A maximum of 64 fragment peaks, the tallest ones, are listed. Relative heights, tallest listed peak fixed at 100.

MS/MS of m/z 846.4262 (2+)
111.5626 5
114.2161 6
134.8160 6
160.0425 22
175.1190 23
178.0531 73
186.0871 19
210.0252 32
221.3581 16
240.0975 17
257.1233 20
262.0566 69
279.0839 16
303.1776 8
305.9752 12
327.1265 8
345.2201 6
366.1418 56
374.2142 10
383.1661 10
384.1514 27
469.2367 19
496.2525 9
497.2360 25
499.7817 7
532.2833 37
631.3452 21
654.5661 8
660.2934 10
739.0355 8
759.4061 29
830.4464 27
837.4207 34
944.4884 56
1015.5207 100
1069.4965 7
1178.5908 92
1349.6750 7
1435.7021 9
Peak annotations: {"1015.5207": "y10", "1178.5908": "y11", "944.4884": "y9", "532.2833": "y5", "837.4207": "parent-H2O^2+", "759.4061": "y7", "830.4464": "y8", "384.1514": "b5-NH3", "497.2360": "b6-NH3", "175.1190": "y1", "631.3452": "y6", "257.1233": "b3", "186.0871": "b2", "240.0975": "b3-NH3", "383.1661": "b5-H2O", "660.2934": "b7-NH3", "374.2142": "y3", "496.2525": "b6-H2O", "327.1265": "b4-NH3", "303.1776": "y2"}
Proposed sequence: QGASGLYANAQVSAAQR
ID confidence: very high
Mods: none
Formula: C70H114N24O25
Monoisotopic mass: 1690.8387 Da
Precursor error: -0.5 ppm
Matched intensity: 60%
Backbone bonds with an ion: 12 of 16
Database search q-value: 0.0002
Measured neutral mass: 1690.838 Da
Stretches of unproven order: Q1-G2, S4-L6, S13-A14

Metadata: The peptides result from digestion with trypsin. Run on Orbitrap Fusion. Fragment peaks have been charge-reduced to 1+ wherever their charge could be determined.